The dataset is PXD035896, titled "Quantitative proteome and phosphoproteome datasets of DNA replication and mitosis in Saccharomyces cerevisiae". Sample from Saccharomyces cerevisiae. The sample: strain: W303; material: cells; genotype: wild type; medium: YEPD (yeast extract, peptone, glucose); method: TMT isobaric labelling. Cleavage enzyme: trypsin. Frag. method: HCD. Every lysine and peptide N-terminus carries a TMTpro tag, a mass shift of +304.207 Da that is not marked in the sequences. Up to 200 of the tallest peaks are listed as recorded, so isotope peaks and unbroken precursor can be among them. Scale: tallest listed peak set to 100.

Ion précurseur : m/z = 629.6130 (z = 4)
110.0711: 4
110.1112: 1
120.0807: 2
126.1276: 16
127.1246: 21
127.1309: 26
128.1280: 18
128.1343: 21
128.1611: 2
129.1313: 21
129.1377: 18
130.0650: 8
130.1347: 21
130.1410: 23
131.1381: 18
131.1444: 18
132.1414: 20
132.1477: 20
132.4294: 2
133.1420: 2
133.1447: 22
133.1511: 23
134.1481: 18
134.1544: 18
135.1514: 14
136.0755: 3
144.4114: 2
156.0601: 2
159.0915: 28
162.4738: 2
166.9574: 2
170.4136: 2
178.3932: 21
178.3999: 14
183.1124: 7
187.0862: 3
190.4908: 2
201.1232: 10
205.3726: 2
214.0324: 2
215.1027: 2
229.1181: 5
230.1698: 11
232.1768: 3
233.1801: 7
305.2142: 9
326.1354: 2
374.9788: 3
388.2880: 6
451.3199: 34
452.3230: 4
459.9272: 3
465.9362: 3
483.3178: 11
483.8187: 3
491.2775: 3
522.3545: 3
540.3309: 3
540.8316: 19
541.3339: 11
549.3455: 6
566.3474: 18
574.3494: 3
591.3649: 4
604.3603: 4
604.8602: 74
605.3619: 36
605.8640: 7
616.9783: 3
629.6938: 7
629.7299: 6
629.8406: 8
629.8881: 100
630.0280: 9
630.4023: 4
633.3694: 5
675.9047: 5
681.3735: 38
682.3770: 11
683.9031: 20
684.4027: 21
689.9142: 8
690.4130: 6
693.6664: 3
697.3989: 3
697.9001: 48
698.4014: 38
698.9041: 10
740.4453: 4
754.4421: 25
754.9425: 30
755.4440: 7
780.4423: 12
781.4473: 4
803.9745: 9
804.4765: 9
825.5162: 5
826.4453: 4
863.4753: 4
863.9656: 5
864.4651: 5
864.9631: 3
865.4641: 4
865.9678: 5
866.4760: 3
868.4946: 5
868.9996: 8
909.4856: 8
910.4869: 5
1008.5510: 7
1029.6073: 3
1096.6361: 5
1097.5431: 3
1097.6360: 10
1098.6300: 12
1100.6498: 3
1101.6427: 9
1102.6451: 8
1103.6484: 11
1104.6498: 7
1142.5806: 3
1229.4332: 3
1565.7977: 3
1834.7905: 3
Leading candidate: KLDDQWLVEVDDK
Assignment confidence: almost certain, 99%
Elemental formula: C95[13C]21H186N20[15N]6O34 | Cleavages seen: 10 of 12 | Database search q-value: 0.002 | From protein: Regulator of ribosome biosynthesis (RRS1, Q08746) | Protein's organism: Saccharomyces cerevisiae | Order not fixed by the main ion series: K1-D3
Explained peaks: 451.32 (y1); 566.35 (y2); 681.37 (y3); 780.44 (y4); 909.49 (y5); 1008.55 (y6); 483.32 (b3++); 540.83 (b4++); 604.86 (b5++); 697.90 (b6++); 754.44 (b7++); 803.97 (b8++); 868.49 (b9++); 201.12 (int. LD-CO); 215.10 (int. VD); 229.12 (int. LD); 159.09 (W immonium); 305.21 (intact tag); 126.13 (reporter); 127.12 (reporter); 127.13 (reporter); 128.13 (reporter); 128.13 (reporter); 129.13 (reporter); 129.14 (reporter); 130.13 (reporter); 130.14 (reporter); 131.14 (reporter); 131.14 (reporter); 132.14 (reporter); 132.15 (reporter); 133.14 (reporter); 133.14 (reporter); 133.15 (reporter); 134.15 (reporter); 134.15 (reporter); 135.15 (reporter); 452.32 (y1 iso1); 483.82 (b3++ iso1); 541.33 (b4++ iso1); 605.36 (b5++ iso1); 605.86 (b5++ iso2); 682.38 (y3 iso1); 698.40 (b6++ iso1); 698.90 (b6++ iso2); 754.94 (b7++ iso1); 755.44 (b7++ iso2); 781.45 (y4 iso1); 804.48 (b8++ iso1); 869.00 (b9++ iso1); 910.49 (y5 iso1)